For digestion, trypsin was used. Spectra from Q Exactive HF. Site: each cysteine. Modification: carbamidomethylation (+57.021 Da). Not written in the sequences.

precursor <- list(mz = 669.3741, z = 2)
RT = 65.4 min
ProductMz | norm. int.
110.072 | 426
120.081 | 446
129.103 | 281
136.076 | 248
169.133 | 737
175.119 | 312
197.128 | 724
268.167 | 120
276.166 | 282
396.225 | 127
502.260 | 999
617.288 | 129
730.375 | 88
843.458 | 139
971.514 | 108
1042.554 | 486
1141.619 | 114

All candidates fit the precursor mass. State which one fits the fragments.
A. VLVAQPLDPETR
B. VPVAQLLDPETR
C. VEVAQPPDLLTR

Choice B, VPVAQLLDPETR. Match counts for b and y ions: 5 for A, 10 for B and 2 for C.

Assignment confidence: almost certain, 99%
Identified fragments:
- 169.133: a2
- 175.119: y1
- 197.128: b2
- 268.167: PVA internal
- 276.166: y2
- 396.225: PVAQ internal
- 502.260: y4
- 617.288: y5
- 730.375: y6
- 843.458: y7
- 971.514: y8
- 1042.554: y9
- 1141.619: y10